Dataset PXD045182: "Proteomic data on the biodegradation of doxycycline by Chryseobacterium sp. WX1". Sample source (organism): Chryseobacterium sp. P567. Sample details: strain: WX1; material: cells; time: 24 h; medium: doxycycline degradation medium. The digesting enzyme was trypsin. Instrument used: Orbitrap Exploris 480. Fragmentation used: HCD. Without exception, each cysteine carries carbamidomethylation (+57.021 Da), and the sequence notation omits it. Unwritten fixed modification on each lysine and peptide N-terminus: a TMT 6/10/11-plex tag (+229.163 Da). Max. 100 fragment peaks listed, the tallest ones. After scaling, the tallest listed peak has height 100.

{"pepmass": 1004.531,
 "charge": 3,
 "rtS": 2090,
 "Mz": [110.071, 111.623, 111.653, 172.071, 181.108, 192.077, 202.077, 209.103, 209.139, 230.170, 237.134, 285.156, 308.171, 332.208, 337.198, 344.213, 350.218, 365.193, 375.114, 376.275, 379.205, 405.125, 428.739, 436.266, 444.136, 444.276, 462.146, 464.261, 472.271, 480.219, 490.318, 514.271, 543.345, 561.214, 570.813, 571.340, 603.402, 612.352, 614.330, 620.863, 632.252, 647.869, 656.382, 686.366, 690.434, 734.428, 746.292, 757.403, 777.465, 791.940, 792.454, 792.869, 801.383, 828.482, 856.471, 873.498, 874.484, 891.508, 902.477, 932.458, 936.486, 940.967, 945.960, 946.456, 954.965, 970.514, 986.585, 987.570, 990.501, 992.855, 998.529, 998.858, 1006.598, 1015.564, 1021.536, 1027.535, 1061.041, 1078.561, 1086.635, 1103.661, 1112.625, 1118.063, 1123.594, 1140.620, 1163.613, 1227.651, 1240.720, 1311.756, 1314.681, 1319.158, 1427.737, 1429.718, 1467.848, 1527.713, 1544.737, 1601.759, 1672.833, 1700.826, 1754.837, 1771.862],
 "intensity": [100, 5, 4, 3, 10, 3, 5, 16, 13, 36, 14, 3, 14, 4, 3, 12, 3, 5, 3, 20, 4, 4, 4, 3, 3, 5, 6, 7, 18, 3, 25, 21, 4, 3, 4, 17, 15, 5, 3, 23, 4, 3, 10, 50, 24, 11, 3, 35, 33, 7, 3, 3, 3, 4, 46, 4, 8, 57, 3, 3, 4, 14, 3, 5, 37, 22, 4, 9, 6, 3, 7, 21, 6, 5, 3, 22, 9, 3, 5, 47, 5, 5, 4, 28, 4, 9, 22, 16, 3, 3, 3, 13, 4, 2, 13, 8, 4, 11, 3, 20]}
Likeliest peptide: NQVDAVNGLSSDDGVAHVLNSSLNK - 0.99
Elemental formula: C121[13C]8H213N35[15N]2O45 | Matched intensity: 88% | Cleavages seen: 23 of 24 | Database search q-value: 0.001 | Measured neutral mass: 3010.571 Da
Labelled peaks: y1+ (376.275) | y2+ (490.318) | y3+ (603.402) | y4+ (690.434) | y5+ (777.465) | y6+ (891.508) | y8+ (1103.661) | y9+ (1240.720) | y9++ (620.863) | y10+ (1311.756) | y10++ (656.382) | y12+ (1467.848) | y12++ (734.428) | y13++ (791.940) | y16++ (936.486) | y18++ (1021.536) | y19++ (1078.561) | y21++ (1163.613) | b1+ (344.213) | b2+ (472.271) | b3+ (571.340) | b4+ (686.366) | b5+ (757.403) | b6+ (856.471) | b7+ (970.514) | b8+ (1027.535) | b9+ (1140.620) | b10+ (1227.651) | b11+ (1314.681) | b12+ (1429.718) | b13+ (1544.737) | b14+ (1601.759) | b15+ (1700.826) | b16+ (1771.862) | b17++ (954.965) | b19++ (1061.041) | b20++ (1118.063) | y6-H2O+ (873.498) | y6-NH3+ (874.484) | y7-H2O+ (986.585) | y7-NH3+ (987.570) | y8-NH3+ (1086.635) | y9-NH3++ (612.352) | y10-NH3++ (647.869) | b9-NH3+ (1123.594) | b13-NH3+ (1527.713) | b16-NH3+ (1754.837) | b17-H2O++ (945.960) | b17-NH3++ (946.456) | a2+ (444.276) | a3+ (543.345) | a6+ (828.482) | a9+ (1112.625) | a15+ (1672.833) | precursor-H2O+++ (998.529) | precursor-NH3+++ (998.858) | internal NG (172.071) | internal AH-CO (181.108) | internal AH (209.103) | internal HV-CO (209.139) | internal HV (237.134) | internal AVN (285.156) | internal VAH (308.171) | internal HVL (350.218) | internal GVAH (365.193) | internal SDDG (375.114) | internal SSDD (405.125) | internal HVLN (464.261) | Imm-H (110.071) | cleaved tag (230.170)